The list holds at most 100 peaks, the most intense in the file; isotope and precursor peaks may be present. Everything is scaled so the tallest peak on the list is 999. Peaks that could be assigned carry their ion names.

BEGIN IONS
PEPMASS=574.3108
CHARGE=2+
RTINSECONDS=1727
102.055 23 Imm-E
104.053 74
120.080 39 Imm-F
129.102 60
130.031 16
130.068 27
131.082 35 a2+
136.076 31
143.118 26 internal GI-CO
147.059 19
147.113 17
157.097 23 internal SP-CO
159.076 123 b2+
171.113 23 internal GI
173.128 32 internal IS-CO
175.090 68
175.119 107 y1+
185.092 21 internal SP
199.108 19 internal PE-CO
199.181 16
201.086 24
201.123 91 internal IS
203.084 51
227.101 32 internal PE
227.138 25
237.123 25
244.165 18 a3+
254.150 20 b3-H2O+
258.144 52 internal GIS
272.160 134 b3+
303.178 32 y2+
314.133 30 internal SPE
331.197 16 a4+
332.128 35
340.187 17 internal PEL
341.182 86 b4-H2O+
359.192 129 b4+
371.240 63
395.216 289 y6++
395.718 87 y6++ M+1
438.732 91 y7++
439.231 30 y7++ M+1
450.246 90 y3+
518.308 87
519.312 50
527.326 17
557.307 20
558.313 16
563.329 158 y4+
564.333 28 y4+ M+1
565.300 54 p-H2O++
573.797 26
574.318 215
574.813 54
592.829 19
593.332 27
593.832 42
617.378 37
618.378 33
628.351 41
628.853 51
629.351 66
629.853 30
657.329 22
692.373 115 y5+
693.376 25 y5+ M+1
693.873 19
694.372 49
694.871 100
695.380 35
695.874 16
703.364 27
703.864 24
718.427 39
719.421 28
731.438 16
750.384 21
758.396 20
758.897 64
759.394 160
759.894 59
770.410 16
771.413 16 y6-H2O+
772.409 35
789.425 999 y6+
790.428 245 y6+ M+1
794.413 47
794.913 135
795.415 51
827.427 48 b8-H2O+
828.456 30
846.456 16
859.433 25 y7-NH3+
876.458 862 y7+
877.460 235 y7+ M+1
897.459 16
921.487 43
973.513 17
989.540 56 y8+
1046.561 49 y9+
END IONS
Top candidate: TGISPELFQR [0.99]
Modified residues: none
Elemental formula: C51H82N14O16
Share of listed intensity explained: 65%
Backbone bonds with an ion: 9 of 9
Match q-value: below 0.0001
Species: Akkermansia muciniphila

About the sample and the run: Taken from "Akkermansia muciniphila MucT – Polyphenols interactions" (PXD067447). Sample: Akkermansia muciniphila ATCC BAA-835. The sample: strain: MucT (ATCC BAA-835); material: cells; medium: basal medium; treatment: vehicle control; time: 12 h. Cleaved with trypsin. Fragmentation: HCD; instrument: Orbitrap Exploris 480.